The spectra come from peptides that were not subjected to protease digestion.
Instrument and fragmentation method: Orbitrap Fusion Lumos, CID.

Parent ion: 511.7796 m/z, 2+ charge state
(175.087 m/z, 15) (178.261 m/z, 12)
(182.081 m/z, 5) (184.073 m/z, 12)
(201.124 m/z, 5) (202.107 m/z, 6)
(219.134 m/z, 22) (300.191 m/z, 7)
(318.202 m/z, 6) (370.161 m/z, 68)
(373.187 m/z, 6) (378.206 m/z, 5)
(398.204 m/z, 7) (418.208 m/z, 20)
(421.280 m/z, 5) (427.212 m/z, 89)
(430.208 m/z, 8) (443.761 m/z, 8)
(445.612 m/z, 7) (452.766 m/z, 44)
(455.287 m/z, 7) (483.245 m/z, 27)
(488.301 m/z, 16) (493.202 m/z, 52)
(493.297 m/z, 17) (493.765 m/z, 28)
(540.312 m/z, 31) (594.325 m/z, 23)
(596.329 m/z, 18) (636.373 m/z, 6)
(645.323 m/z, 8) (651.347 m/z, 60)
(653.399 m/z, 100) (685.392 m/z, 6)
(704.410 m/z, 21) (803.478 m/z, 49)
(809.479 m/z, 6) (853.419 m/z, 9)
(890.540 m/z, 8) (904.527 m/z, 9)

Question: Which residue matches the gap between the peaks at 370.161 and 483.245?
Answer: The peaks are 113.084 apart, matching leucine or isoleucine (L/I) with residue mass 113.084.

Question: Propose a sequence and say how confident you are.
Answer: NVNVIISTY
Assignment confidence: 99%

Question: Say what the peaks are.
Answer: 182.081: y1; 370.161: y3; 483.245: y4; 540.312: b5; 596.329: y5; 636.373: b6-NH3; 653.399: b6

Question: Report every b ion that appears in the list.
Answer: b5 and b6.